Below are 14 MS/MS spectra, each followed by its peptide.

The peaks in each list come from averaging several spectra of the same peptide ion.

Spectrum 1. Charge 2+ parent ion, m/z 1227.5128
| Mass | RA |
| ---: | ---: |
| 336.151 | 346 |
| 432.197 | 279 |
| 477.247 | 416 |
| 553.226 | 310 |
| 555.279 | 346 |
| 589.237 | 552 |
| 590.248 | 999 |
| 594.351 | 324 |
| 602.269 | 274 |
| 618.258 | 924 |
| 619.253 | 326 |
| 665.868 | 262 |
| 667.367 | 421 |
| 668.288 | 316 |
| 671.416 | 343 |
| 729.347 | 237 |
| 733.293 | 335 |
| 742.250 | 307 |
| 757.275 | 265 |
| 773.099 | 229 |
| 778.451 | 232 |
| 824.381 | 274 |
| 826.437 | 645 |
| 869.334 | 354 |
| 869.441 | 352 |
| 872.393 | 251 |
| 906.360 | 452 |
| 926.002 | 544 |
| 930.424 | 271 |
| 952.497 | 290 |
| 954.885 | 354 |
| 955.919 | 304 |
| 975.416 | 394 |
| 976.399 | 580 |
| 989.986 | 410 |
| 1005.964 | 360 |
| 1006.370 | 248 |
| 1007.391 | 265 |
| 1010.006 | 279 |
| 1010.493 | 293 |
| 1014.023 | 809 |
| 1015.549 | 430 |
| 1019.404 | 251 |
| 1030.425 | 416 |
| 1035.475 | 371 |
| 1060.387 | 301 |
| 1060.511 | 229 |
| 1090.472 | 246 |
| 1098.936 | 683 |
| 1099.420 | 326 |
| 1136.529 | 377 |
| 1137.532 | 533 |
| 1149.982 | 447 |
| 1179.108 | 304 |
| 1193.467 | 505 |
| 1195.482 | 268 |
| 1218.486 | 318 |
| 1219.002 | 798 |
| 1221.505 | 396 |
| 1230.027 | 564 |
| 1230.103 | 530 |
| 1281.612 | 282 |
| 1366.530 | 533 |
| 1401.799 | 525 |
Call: SAVTDDPSMALSSWSDADADPC(cam)R (probable)
Mods: carbamidomethylation on C22
Formula: C99H152N28O41S2
Monoisotopic mass: 2453.0111 Da
Fragment annotation:
y(3) 432.197
b(6) 589.237
y(5) 618.258
y(5) iso1 619.253
b(7)-H2O 668.288
y(6) 733.293
b(10) 975.416
y(9) 1006.370
y(20)²⁺ 1098.936
y(20)²⁺ iso1 1099.420
prec-H2O²⁺ 1218.486
prec-NH3²⁺ 1219.002
y(12) 1366.530

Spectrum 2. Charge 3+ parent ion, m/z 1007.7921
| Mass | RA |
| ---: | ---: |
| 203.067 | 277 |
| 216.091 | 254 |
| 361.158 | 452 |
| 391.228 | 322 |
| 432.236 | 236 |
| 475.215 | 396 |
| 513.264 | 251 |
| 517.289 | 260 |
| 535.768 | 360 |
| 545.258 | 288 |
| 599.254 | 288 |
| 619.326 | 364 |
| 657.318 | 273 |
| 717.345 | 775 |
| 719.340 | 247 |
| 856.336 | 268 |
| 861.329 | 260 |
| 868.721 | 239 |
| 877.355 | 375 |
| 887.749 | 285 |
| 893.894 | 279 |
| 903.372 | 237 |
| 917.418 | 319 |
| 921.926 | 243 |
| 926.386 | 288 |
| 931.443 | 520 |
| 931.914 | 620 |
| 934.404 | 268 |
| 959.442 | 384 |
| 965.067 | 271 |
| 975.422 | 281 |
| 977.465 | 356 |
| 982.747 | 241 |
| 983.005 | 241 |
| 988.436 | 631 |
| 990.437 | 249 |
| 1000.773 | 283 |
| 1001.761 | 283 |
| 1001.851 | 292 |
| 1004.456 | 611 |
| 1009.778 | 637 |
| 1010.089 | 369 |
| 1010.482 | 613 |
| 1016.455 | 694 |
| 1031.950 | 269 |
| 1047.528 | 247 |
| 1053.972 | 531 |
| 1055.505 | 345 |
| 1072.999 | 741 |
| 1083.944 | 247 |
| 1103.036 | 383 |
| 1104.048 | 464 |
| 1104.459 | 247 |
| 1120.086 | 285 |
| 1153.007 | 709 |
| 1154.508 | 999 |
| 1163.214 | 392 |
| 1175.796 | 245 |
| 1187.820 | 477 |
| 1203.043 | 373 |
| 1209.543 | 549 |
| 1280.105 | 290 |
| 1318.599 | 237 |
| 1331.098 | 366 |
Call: SSSVNELC(cam)LGGGGGGGDGFGWKPC(cam)LYYAR (probable)
Mods: carbamidomethylation on C8 and carbamidomethylation on C24
Formula: C131H193N37O42S2
Monoisotopic mass: 3020.3545 Da
Fragment annotation:
b(4) 361.158
b(5) 475.215
y(8)²⁺ 535.768
y(10)²⁺ 657.318
b(7) 717.345
b(8) 877.355
y(16)-NH3²⁺ 893.894
y(17)-H2O²⁺ 921.926
y(18)²⁺ 959.442
b(9) 990.437
prec-H2O³⁺ 1001.761
y(20)²⁺ 1016.455
b(22)-NH3²⁺ 1031.950
y(21)²⁺ 1072.999
b(11) 1104.459
y(22)²⁺ 1153.007
y(23)²⁺ 1209.543
y(25)²⁺ 1331.098

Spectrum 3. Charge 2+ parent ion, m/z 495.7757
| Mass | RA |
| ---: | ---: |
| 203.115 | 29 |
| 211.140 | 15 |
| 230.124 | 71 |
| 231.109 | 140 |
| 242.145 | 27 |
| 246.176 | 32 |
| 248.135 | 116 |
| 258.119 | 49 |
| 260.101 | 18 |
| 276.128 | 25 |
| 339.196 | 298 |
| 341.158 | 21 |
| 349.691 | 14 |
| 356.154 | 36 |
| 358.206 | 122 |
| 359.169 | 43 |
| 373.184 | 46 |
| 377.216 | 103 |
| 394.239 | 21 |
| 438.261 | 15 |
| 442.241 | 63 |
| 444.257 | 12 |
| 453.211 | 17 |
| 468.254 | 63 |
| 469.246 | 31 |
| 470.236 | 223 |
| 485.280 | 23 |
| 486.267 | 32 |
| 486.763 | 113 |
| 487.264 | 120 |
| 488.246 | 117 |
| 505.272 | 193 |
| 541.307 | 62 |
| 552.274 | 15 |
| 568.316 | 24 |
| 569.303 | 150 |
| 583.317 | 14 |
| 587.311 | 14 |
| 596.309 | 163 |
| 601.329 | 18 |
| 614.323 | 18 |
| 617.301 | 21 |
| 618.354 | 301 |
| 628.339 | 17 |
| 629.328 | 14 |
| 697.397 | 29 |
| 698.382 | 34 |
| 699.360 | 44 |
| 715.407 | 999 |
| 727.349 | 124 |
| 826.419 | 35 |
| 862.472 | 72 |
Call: QFPLQMVK (secure)
Mods: none
Formula: C46H75N11O11S
Monoisotopic mass: 989.5368 Da
Fragment annotation:
internal MV-CO 203.115
internal PL 211.140
internal MV 231.109
internal LQ 242.145
y(2) 246.176
a(2) 248.135
b(2)-H2O 258.119
internal QM 260.101
b(2) 276.128
internal PLQ 339.196
y(6)-NH3²⁺ 349.691
b(3)-NH3 356.154
y(6)²⁺ 358.206
internal QMV 359.169
b(3) 373.184
y(3) 377.216
b(4)-H2O 468.254
b(4)-NH3 469.246
internal PLQM 470.236
b(4) 486.267
prec-H2O²⁺ 486.763
y(4)-H2O 487.264
y(4)-NH3 488.246
y(4) 505.272
internal PLQMV 569.303
b(5)-H2O 596.309
y(5)-NH3 601.329
b(5) 614.323
y(5) 618.354
y(6)-NH3 698.382
y(6) 715.407
b(6)-H2O 727.349
b(7)-H2O 826.419
y(7) 862.472

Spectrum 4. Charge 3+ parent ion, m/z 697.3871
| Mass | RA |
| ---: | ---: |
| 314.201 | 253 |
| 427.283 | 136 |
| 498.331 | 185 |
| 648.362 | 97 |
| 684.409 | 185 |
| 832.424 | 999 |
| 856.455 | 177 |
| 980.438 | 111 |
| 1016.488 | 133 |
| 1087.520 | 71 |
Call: SLLIPPAPLTAC(cam)GDWPLLR (probable)
Mods: carbamidomethylation on C12
Formula: C97H156N24O25S
Monoisotopic mass: 2089.1394 Da
Fragment annotation:
b(3) 314.201
b(4) 427.283
y(4) 498.331
y(5) 684.409
y(15)²⁺ 832.424
y(7) 856.455
y(8) 1016.488
y(9) 1087.520

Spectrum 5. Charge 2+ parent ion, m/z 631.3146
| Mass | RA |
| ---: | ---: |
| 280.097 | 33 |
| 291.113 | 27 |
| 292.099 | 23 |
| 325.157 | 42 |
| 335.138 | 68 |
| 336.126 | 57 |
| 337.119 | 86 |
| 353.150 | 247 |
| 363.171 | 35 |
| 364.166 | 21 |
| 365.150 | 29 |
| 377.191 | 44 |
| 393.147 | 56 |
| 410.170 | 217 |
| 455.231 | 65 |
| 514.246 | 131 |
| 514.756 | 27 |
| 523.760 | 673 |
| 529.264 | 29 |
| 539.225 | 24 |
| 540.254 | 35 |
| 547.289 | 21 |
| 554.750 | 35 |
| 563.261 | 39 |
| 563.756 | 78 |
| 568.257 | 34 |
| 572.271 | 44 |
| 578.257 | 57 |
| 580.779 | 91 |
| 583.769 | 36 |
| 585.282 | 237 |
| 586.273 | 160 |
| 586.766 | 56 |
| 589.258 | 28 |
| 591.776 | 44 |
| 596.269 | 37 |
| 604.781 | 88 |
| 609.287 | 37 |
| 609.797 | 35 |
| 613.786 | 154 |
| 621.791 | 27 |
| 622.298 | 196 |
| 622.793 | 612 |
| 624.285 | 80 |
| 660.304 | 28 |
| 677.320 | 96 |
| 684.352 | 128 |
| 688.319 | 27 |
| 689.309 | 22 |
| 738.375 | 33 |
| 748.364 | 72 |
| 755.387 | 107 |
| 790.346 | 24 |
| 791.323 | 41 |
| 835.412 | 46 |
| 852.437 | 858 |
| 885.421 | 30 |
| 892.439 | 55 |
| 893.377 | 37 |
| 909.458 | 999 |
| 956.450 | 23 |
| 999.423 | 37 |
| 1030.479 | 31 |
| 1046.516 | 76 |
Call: TNHGPAVAHAMR (secure)
Mods: none
Formula: C52H84N20O15S
Monoisotopic mass: 1260.6146 Da
Fragment annotation:
a(3) 325.157
b(3)-H2O 335.138
b(3)-NH3 336.126
b(3) 353.150
internal HGPA 363.171
y(3) 377.191
b(4)-NH3 393.147
b(4) 410.170
y(9)²⁺ 455.231
y(4) 514.246
y(10)²⁺ 523.760
internal PAVAHA 547.289
y(5)-NH3 568.257
y(11)-NH3²⁺ 572.271
b(6) 578.257
y(11)²⁺ 580.779
y(5) 585.282
prec-H2O²⁺ 622.298
prec-NH3²⁺ 622.793
b(7)-NH3 660.304
b(7) 677.320
y(6) 684.352
b(8) 748.364
y(7) 755.387
y(8)-NH3 835.412
y(8) 852.437
b(9) 885.421
y(9)-NH3 892.439
y(9) 909.458
b(10) 956.450
y(10) 1046.516

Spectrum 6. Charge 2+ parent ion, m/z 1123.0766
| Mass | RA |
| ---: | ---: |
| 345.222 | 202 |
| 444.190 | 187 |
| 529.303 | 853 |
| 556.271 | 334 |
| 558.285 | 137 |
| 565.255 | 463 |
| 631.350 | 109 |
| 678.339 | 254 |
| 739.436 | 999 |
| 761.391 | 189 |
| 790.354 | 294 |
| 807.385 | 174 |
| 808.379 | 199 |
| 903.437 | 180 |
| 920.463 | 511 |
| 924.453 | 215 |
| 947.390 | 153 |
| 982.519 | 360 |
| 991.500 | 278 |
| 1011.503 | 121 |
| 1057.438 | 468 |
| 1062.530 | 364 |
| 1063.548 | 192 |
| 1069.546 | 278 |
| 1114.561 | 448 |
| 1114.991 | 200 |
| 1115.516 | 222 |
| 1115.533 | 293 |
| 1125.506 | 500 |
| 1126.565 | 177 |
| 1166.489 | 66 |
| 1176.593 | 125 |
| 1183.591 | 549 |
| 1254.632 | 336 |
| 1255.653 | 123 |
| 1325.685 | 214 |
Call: SYSNLLELAAGGSGGEPLPSLGR (secure)
Mods: none
Formula: C97H157N27O34
Monoisotopic mass: 2244.1386 Da
Fragment annotation:
y(3) 345.222
y(5) 529.303
b(5) 565.255
b(6) 678.339
y(7) 739.436
b(7)-NH3 790.354
b(7) 807.385
b(8)-NH3 903.437
b(8) 920.463
y(10) 982.519
b(9) 991.500
b(10) 1062.530
b(10) iso1 1063.548
y(11) 1069.546
prec-NH3²⁺ 1114.561
y(12) 1126.565
b(12) 1176.593
y(13) 1183.591
y(14) 1254.632
y(14) iso1 1255.653
y(15) 1325.685

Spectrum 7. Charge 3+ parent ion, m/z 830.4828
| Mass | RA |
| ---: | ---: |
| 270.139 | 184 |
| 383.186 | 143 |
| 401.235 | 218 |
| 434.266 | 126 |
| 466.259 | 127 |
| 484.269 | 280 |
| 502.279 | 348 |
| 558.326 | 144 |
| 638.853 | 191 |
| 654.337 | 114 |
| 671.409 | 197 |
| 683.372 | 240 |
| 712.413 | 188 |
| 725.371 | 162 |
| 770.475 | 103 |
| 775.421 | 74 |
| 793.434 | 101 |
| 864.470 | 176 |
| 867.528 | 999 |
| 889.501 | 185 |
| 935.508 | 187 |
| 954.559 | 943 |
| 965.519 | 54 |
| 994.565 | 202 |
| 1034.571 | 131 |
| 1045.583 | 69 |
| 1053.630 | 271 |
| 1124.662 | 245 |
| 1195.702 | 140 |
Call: TSVLTPLPAVDSLAAVSPVLALAGAR (probable)
Mods: none
Formula: C112H193N29O34
Monoisotopic mass: 2488.4265 Da
Fragment annotation:
b(3)-H2O 270.139
internal PAVD 383.186
b(4) 401.235
y(9)²⁺ 434.266
b(5)-H2O 484.269
b(5) 502.279
y(6) 558.326
y(7) 671.409
b(7) 712.413
y(8) 770.475
y(9) 867.528
y(19)²⁺ 889.501
y(10) 954.559
y(21)²⁺ 994.565
y(11) 1053.630
y(12) 1124.662
y(13) 1195.702

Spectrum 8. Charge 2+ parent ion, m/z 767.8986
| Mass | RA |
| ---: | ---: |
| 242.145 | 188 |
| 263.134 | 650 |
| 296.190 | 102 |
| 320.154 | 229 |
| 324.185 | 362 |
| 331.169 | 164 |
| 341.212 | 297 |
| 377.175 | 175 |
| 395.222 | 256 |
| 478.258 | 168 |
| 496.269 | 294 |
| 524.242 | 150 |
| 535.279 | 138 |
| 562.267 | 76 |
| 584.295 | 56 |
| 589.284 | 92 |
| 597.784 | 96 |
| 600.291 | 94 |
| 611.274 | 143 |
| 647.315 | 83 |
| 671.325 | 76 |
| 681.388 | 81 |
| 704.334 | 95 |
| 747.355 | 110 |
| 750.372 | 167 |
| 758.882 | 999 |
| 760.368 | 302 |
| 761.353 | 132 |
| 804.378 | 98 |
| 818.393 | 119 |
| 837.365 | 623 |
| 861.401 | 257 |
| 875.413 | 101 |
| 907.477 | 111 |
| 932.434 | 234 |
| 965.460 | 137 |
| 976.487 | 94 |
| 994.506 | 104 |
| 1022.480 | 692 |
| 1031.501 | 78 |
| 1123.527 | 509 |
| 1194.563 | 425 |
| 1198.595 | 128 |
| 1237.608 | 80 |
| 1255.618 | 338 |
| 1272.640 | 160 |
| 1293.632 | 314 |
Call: QLVATGKPESFGGPF (secure)
Mods: none
Formula: C71H107N17O21
Monoisotopic mass: 1533.7827 Da
Fragment annotation:
b(2) 242.145
y(2) 263.134
y(3) 320.154
b(3)-NH3 324.185
b(3) 341.212
y(4) 377.175
b(4)-NH3 395.222
b(5)-NH3 496.269
y(5) 524.242
y(11)²⁺ 562.267
y(12)²⁺ 597.784
y(6) 611.274
y(13)²⁺ 647.315
b(7)-NH3 681.388
prec-H2O²⁺ 758.882
y(8) 837.365
b(9)-NH3 907.477
y(9) 965.460
b(10)-NH3 994.506
y(10) 1022.480
y(11) 1123.527
y(12) 1194.563
b(12)-NH3 1198.595
b(13)-NH3 1255.618
b(13) 1272.640
y(13) 1293.632

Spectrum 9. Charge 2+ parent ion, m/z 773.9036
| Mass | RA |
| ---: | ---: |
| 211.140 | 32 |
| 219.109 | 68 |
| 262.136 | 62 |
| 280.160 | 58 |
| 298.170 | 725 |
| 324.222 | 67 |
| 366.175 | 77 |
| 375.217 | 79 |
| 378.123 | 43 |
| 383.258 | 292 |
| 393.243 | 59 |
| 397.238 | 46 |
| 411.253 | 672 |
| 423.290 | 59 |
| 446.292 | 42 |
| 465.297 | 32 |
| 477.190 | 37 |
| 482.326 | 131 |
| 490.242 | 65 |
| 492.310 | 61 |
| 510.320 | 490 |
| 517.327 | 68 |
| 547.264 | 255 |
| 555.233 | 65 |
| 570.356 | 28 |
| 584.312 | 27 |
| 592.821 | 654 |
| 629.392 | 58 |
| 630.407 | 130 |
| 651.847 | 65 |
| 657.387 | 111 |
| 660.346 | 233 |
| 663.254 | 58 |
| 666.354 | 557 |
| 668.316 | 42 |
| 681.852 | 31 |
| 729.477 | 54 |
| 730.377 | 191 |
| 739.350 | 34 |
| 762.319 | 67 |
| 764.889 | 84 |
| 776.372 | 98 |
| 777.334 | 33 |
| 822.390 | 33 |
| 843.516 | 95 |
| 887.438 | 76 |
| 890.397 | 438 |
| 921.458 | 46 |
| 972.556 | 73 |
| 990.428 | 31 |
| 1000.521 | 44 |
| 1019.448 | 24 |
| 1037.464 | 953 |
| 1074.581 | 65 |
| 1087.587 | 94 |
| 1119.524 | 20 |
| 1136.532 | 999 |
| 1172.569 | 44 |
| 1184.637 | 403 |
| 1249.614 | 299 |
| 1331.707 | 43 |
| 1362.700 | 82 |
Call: SPLIVFDDIGDIDK (secure)
Mods: none
Formula: C70H111N15O24
Monoisotopic mass: 1545.7926 Da
Source protein: Aminoaldehyde dehydrogenase 2 (AMADH2, C6KEM4)
Taxon: Zea mays
Fragment annotation:
internal PL 211.140
y(2) 262.136
b(3)-H2O 280.160
b(3) 298.170
internal PLI 324.222
y(3) 375.217
internal FDD 378.123
a(4) 383.258
b(4)-H2O 393.243
b(4) 411.253
internal PLIV 423.290
internal VFDD 477.190
a(5) 482.326
y(4) 490.242
b(5)-H2O 492.310
b(5) 510.320
y(5) 547.264
internal PLIVF 570.356
a(6) 629.392
b(6) 657.387
y(6) 660.346
y(12)²⁺ 681.852
y(13)²⁺ 730.377
prec-H2O²⁺ 764.889
b(8) 887.438
y(8) 890.397
b(9) 1000.521
y(9)-H2O 1019.448
y(9) 1037.464
y(10) 1136.532
b(11) 1172.569
y(11) 1249.614
y(12) 1362.700

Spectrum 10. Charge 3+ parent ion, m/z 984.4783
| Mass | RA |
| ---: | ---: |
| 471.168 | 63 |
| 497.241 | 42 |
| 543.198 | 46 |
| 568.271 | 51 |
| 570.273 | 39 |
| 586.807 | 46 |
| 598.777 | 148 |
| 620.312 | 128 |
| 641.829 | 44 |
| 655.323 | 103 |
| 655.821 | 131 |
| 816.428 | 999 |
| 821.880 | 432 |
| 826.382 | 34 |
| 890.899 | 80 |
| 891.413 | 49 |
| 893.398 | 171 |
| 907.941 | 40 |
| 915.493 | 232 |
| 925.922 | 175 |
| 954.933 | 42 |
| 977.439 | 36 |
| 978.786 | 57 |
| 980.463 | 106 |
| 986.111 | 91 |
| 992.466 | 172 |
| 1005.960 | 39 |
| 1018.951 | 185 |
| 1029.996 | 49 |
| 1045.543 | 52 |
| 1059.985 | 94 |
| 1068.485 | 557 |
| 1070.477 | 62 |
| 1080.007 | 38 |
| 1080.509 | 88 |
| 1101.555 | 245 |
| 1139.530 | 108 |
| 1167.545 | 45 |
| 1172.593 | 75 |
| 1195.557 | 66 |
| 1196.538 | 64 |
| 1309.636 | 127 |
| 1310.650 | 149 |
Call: SHPSVQDAAVFGLPDEEAGEVPVSC(cam)VVR (probable)
Mods: carbamidomethylation on C25
Formula: C127H199N35O44S
Monoisotopic mass: 2950.4131 Da
Fragment annotation:
internal PDEE 471.168
b(11)²⁺ 570.273
y(11)²⁺ 586.807
b(12)²⁺ 598.777
y(5) 620.312
b(13)²⁺ 655.323
b(13)²⁺ iso1 655.821
y(7) 816.428
y(15)²⁺ 821.880
b(9) 893.398
y(8) 915.493
b(18)²⁺ 925.922
prec-NH3³⁺ 978.786
y(18)²⁺ 980.463
b(10) 992.466
b(20)²⁺ 1018.951
y(19)²⁺ 1029.996
b(21)²⁺ 1068.485
y(10) 1101.555
b(11) 1139.530
y(11) 1172.593
b(12) 1196.538
b(13) 1309.636
b(13) iso1 1310.650

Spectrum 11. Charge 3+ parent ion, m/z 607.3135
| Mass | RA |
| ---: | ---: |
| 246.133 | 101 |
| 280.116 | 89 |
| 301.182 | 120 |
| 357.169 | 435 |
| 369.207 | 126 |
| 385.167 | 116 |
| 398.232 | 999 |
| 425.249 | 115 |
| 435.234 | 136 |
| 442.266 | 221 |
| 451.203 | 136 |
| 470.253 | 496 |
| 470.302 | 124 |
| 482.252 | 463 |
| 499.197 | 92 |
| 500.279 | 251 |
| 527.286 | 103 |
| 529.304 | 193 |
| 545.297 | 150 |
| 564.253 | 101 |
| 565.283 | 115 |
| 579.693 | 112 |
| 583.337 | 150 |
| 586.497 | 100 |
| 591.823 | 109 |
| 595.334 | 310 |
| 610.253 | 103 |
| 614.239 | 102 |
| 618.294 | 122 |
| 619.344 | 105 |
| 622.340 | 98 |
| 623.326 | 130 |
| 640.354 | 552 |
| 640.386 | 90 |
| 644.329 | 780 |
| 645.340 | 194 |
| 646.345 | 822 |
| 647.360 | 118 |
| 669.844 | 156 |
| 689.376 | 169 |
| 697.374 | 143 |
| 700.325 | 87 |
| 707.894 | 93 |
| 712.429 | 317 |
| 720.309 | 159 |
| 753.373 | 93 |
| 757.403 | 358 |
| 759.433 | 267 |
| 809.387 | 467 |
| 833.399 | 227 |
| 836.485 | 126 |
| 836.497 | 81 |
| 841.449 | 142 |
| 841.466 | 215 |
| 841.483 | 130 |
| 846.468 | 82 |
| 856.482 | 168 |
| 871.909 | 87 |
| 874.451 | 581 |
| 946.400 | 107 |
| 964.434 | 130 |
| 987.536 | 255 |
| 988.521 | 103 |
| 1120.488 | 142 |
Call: SEFNEIIMVIDSPVAR (probable)
Mods: none
Formula: C80H130N20O26S
Monoisotopic mass: 1818.9186 Da
Fragment annotation:
internal NEI 357.169
y(4)-NH3 425.249
y(4) 442.266
internal NEII 470.253
y(5) 529.304
y(6) 644.329
y(6) iso1 645.340
b(6) 720.309
y(7) 757.403
b(7) 833.399
y(8) 856.482
b(8) 964.434
y(9) 987.536

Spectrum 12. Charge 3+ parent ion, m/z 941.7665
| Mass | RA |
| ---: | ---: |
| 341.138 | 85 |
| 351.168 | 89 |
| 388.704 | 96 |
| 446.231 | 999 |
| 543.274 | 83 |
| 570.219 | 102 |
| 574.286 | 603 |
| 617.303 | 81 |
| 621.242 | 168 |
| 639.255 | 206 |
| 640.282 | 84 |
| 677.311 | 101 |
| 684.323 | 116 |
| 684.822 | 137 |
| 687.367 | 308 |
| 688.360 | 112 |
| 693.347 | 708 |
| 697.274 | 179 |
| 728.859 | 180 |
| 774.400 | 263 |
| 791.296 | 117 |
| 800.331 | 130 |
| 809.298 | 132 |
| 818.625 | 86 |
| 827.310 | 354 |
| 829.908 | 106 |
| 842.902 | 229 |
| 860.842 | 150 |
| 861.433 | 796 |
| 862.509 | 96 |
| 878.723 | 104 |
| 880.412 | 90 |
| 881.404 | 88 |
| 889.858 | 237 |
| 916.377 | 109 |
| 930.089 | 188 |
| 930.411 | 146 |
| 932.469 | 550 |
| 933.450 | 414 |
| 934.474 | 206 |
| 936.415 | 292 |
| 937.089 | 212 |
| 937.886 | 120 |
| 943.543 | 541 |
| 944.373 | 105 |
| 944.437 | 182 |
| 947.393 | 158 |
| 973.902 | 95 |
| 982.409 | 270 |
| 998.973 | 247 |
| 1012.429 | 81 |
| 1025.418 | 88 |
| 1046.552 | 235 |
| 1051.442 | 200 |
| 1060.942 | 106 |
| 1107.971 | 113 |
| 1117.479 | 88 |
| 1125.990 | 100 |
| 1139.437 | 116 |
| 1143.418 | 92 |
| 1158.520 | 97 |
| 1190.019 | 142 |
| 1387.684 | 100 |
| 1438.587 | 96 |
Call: SSFSTEGMNPTGGNAPNELASSLQPSSR (probable)
Mods: none
Formula: C115H183N35O46S
Monoisotopic mass: 2822.2777 Da
Fragment annotation:
internal PNE 341.138
y(4) 446.231
y(5) 574.286
b(6)-H2O 621.242
b(6) 639.255
y(13)-NH3²⁺ 684.822
y(6) 687.367
y(6) iso1 688.360
y(13)²⁺ 693.347
y(14)²⁺ 728.859
y(7) 774.400
b(8)-H2O 809.298
b(8) 827.310
y(17)²⁺ 842.902
y(8) 861.433
y(9) 932.469
y(19)-NH3²⁺ 933.450
y(20)²⁺ 998.973
b(11) 1139.437
b(15) 1438.587

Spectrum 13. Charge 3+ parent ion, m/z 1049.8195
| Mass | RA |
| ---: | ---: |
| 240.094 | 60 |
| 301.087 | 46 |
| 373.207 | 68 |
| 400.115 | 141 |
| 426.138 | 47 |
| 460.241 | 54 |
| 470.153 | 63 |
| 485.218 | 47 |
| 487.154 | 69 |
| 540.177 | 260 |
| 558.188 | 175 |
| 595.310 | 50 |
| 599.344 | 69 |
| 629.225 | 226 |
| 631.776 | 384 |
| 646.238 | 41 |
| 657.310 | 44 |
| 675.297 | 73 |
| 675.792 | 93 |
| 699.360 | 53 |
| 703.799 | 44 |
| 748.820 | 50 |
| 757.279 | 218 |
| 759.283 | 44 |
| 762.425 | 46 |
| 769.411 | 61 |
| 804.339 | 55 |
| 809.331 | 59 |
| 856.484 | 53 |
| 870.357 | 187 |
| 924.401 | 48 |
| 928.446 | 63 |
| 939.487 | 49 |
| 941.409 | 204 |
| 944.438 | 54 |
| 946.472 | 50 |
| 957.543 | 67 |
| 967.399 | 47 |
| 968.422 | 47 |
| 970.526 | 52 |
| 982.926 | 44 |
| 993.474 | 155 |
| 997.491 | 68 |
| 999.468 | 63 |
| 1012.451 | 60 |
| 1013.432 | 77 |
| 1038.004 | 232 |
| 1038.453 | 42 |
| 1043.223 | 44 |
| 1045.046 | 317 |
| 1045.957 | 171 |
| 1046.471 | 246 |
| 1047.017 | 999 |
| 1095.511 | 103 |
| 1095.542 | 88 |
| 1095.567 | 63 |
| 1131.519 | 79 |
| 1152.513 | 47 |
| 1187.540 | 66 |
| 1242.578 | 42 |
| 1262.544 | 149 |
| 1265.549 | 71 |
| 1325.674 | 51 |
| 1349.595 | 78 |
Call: QQC(cam)SAAQLAAC(cam)APAIISGSPPTASC(cam)C(cam)SNLR (probable)
Mods: carbamidomethylation on C3, carbamidomethylation on C11, carbamidomethylation on C25 and carbamidomethylation on C26
Formula: C126H211N41O45S4
Monoisotopic mass: 3146.4366 Da
Fragment annotation:
b(2)-NH3 240.094
b(3)-NH3 400.115
b(4)-NH3 487.154
b(5)-NH3 558.188
b(6)-NH3 629.225
y(11)²⁺ 631.776
b(6) 646.238
y(12)²⁺ 675.297
y(12)²⁺ iso1 675.792
y(13)²⁺ 703.799
b(7)-NH3 757.279
y(6) 809.331
b(8)-NH3 870.357
b(9)-NH3 941.409
y(18)²⁺ 944.438
y(8) 967.399
b(10)-NH3 1012.451
y(21)²⁺ 1095.511
y(23)²⁺ 1187.540
y(24)-H2O²⁺ 1242.578
y(11) 1262.544
y(12) 1349.595

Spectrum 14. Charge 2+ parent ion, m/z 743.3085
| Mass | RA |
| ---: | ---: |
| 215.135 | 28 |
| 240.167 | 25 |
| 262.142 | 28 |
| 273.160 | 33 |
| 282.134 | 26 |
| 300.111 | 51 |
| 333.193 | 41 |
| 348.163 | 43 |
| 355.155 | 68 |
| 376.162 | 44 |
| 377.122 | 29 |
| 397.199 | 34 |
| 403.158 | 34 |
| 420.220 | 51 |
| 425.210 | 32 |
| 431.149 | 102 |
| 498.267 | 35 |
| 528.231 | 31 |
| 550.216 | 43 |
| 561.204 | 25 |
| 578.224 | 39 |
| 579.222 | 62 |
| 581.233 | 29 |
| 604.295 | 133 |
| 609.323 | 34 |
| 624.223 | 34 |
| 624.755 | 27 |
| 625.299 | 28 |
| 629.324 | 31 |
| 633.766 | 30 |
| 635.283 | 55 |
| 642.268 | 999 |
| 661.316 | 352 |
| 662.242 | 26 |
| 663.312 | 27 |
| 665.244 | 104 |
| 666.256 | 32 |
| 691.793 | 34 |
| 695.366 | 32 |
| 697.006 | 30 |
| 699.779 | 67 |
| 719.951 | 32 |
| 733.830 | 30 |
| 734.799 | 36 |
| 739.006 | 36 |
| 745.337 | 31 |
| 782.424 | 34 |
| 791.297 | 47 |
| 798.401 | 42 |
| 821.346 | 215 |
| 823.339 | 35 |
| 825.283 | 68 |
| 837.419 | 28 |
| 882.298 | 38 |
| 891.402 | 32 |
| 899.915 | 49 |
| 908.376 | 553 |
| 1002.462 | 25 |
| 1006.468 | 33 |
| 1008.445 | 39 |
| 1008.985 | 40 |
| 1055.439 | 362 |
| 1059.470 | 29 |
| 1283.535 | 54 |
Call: SDPMFSC(cam)GPSSASR (secure)
Mods: carbamidomethylation on C7
Formula: C59H92N18O23S2
Monoisotopic mass: 1484.6024 Da
Fragment annotation:
y(2) 262.142
b(3) 300.111
y(3) 333.193
internal PMF 376.162
a(4) 403.158
y(4) 420.220
b(4) 431.149
y(10)²⁺ 528.231
b(5) 578.224
y(6) 604.295
y(12)-NH3²⁺ 633.766
y(12)²⁺ 642.268
y(7) 661.316
b(6) 665.244
b(6) iso1 666.256
y(13)²⁺ 699.779
prec-NH3²⁺ 734.799
y(8) 821.346
b(7) 825.283
b(8) 882.298
y(9) 908.376
y(10) 1055.439
y(12) 1283.535

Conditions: Sample from Zea mays. The fragmentation method was CID.